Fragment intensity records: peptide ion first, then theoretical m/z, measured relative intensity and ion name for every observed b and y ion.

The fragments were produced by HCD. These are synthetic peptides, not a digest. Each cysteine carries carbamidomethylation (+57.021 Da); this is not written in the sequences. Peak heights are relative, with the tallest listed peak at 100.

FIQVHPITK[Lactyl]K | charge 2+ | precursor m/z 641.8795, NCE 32
147.113|28[y(1)]  261.160|36[b(2)]  329.710|1[y(5)(2+)]  347.229|21[y(2)]  389.218|85[b(3)]  398.240|11[y(6)(2+)]
447.774|1[y(7)(2+)]  448.277|25[y(3)]  488.287|12[b(4)]  511.803|7[y(8)(2+)]  561.361|9[y(4)]  568.345|12[y(9)(2+)]
625.346|31[b(5)]  658.413|100[y(5)]  795.472|47[y(6)]  835.482|3[b(7)]  894.541|26[y(7)]  936.530|4[b(8)]
1022.599|29[y(8)]  1135.683|2[y(9)]  1136.646|1[b(9)]

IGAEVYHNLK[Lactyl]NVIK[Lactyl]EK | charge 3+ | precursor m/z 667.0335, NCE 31
147.113|100[y(1)]  171.113|59[b(2)]  242.150|15[b(3)]  295.181|3[y(4)(2+)]  371.193|16[b(4)]  442.717|11[b(8)(2+)]
476.271|37[y(3)]  499.259|7[b(9)(2+)]  589.356|40[y(4)]  656.338|12[b(11)(2+)]  683.888|37[y(10)(2+)]  688.424|6[y(5)]
705.872|3[b(12)(2+)]  765.420|12[y(11)(2+)]  802.467|35[y(6)]  814.954|26[y(12)(2+)]  884.426|5[b(8)]  914.994|24[y(14)(2+)]
943.505|57[y(15)(2+)]  997.510|16[b(9)]  1002.583|8[y(7)]  1115.667|2[y(8)]  1197.626|1[b(10)]  1229.710|27[y(9)]
1311.669|1[b(11)]  1366.769|7[y(10)]  1410.738|7[b(12)]  1529.832|1[y(11)]

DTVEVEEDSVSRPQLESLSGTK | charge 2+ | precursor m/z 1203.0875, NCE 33
147.113|22[y(1)]  217.082|43[b(2)]  248.160|31[y(2)]  305.182|46[y(3)]  316.150|32[b(3)]  392.214|53[y(4)]
445.193|100[b(4)]  744.904|27[y(14)(2+)]  1059.568|24[y(10)]  1302.701|41[y(12)]  1346.607|33[b(12)]  1488.802|24[y(14)]
1603.829|28[y(15)]  1732.871|27[y(16)]

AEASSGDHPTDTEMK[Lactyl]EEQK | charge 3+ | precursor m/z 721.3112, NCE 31
147.113|50[y(1)]  201.087|100[b(2)]  272.124|45[b(3)]  275.171|32[y(2)]  359.156|6[b(4)]  367.190|2[y(5)(2+)]
404.214|10[y(3)]  432.710|1[y(6)(2+)]  477.202|10[b(10)(2+)]  497.232|1[y(7)(2+)]  503.210|3[b(6)]  533.257|10[y(4)]
547.755|1[y(8)(2+)]  605.269|1[y(9)(2+)]  618.237|3[b(7)]  649.760|1[b(13)(2+)]  715.280|2[b(14)(2+)]  733.373|6[y(5)]
755.295|4[b(8)]  772.849|6[y(12)(2+)]  830.362|1[y(13)(2+)]  864.413|6[y(6)]  902.389|11[y(15)(2+)]  945.905|17[y(16)(2+)]
981.423|61[y(17)(2+)]  993.456|10[y(7)]  1068.423|2[b(11)]  1094.503|4[y(8)]  1169.471|1[b(12)]  1209.530|1[y(9)]
1407.631|10[y(11)]  1429.554|1[b(14)]

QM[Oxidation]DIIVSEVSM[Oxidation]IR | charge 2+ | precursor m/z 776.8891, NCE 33
175.119|42[y(1)]  276.101|13[b(2)]  288.203|7[y(2)]  391.128|10[b(3)]  435.238|5[y(3)]  504.212|16[b(4)]
522.270|14[y(4)]  617.296|9[b(5)]  621.339|14[y(5)]  750.381|13[y(6)]  837.413|76[y(7)]  936.482|100[y(8)]
1049.566|64[y(9)]  1118.540|3[b(10)]  1162.650|20[y(10)]  1277.677|25[y(11)]

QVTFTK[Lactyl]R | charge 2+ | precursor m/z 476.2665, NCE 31
175.119|20[y(1)]  228.134|5[b(2)]  329.182|2[b(3)]  362.703|3[y(5)(2+)]  375.235|7[y(2)]  389.211|1[b(6)(2+)]
476.283|100[y(3)]  623.351|22[y(4)]  724.399|56[y(5)]  777.414|1[b(6)]  823.467|3[y(6)]

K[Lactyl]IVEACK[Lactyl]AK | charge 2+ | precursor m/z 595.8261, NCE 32
147.113|100[y(1)]  218.150|34[y(2)]  307.181|43[b(5)(2+)]  314.207|67[b(2)]  413.276|28[b(3)]  418.266|16[y(3)]
522.773|9[b(8)(2+)]  649.334|16[y(5)]  773.386|2[b(6)]  778.376|2[y(6)]  973.502|8[b(7)]